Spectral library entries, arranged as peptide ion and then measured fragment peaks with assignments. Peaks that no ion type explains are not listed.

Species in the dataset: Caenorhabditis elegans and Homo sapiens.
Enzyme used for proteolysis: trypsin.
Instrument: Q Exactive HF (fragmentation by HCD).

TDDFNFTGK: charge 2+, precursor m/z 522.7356
74.061,572 a1
84.081,522 immonium K-NH3
87.056,155 immonium N
88.040,129 immonium D
120.081,495 immonium F
129.102,999 y1-H2O
130.087,460 y1-NH3
147.113,740 y1
187.107,144 y2-NH3
189.087,312 a2
204.134,233 y2
217.082,233 b2
305.182,265 y3
377.148,115 int DFN
452.251,117 y4
566.291,141 y5
828.388,123 y7
P(correct): 99%

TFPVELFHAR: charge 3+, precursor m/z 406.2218
84.045,46 immonium E-H2O
86.097,325 immonium L/I
102.055,42 immonium E
110.072,117 immonium H
120.081,383 immonium F
169.134,596 int PV-CO
175.119,163 y1
192.112,47 y3^2+
197.129,210 int PV
201.124,73 int VE-CO
221.129,999 a2
229.117,56 int VE
246.156,84 y2
249.124,74 b2
265.646,23 y4^2+
285.134,27 int FH
322.188,72 y5^2+
323.514,54 y8^3+
326.171,128 int PVE
366.187,39 y3-NH3
377.703,83 y6-H2O^2+
383.215,115 y3
386.706,37 y6^2+
436.240,50 y7^2+
484.766,28 y8^2+
530.284,139 y4
643.369,196 y5
755.383,32 y6-NH3
772.412,333 y6
871.480,149 y7
P(correct): 99%